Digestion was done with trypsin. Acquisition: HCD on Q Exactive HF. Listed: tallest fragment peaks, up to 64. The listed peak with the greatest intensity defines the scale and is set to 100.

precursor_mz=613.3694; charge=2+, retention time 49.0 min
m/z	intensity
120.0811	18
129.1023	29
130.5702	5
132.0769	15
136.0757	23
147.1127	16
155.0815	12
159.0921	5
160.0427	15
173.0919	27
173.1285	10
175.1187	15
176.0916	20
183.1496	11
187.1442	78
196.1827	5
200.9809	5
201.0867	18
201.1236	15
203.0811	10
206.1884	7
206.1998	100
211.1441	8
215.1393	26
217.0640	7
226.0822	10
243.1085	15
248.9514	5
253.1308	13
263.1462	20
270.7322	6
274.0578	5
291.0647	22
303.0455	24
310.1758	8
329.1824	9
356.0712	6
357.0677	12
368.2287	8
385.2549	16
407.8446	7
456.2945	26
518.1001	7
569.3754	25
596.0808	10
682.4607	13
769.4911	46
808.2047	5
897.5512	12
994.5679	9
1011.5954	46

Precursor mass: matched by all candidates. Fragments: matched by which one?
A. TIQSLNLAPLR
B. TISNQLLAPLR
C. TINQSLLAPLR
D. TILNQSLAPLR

TINQSLLAPLR (C). Ion types: b and y; matched: 6 for A, 7 for B, 10 for C and 6 for D.

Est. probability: 0.99
Identified fragments: 175.1187 = y1 | 187.1442 = a2 | 215.1393 = b2 | 329.1824 = b3 | 368.2287 = y3-NH3 | 385.2549 = y3 | 456.2945 = y4 | 569.3754 = y5 | 682.4607 = y6 | 769.4911 = y7 | 897.5512 = y8 | 994.5679 = y9-NH3 | 1011.5954 = y9